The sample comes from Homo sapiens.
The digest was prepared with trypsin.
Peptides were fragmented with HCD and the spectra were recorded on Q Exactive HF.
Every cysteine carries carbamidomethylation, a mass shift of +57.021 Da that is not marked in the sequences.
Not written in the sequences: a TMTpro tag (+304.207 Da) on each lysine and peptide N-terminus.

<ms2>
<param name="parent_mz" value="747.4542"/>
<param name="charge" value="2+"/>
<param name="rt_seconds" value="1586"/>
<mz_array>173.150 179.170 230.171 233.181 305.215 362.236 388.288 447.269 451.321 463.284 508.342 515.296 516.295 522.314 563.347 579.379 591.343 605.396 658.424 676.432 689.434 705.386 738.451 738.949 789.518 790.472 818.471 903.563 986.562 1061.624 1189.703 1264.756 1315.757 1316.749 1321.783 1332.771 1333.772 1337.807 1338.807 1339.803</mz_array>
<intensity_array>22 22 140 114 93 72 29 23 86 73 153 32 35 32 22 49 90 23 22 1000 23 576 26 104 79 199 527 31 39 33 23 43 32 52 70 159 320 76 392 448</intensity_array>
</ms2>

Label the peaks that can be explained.
451.32: y(1) +K
508.34: y(2) +G
579.38: y(3) +A
676.43: y(4) +P
789.52: y(5) +I
903.56: y(6) +N
362.24: b(1) +G
463.28: b(2) +T
591.34: b(3) +Q
705.39: b(4) +N
818.47: b(5) +I
986.56: b(7) +PA
658.42: y(4)-18
563.35: a(3)
790.47: a(5)
738.45: parent-18^2+
305.22: tag ion

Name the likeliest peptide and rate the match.
GTQNIPAGK, 99%

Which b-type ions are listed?
b1, b2, b3, b4, b5 and b7.

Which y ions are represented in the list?
y1, y2, y3, y4, y5 and y6.